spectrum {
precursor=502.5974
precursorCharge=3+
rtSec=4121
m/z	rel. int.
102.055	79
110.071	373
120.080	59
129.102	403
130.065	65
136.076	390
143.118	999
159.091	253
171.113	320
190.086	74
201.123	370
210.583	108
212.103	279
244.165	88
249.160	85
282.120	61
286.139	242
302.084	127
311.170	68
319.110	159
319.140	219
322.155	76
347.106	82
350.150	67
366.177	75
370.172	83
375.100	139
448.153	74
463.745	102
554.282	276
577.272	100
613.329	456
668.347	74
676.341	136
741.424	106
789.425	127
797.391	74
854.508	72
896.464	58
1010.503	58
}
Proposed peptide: GLDIPNVEHVIHY
Estimated probability: 0.99
Alternatives: none in contention
Modifications: none | Elemental formula: C69H104N18O20 | Theoretical neutral mass: 1504.7674 Da | Error: +2.0 ppm | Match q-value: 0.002 | Taxon: Drosophila melanogaster | Observed mass: 1504.770 Da | Termini: one end was not made by the enzyme
Peaks accounted for:
a2 143.118
imm(Y) 136.076
imm(H) 110.071
b2 171.113
PN internal 212.103
y9 2+ 554.282
b3 286.139
y2 319.140
PNVEHV internal 676.341
PNVEH internal 577.272
imm(E) 102.055
VEH internal 366.177
y5 668.347
y6 797.391
PNV internal 311.170
y7 896.464
y8 1010.503

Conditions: The sample analysed here came from Drosophila melanogaster. Protein cleavage by trypsin. Acquisition details: instrument Q Exactive, fragmentation HCD.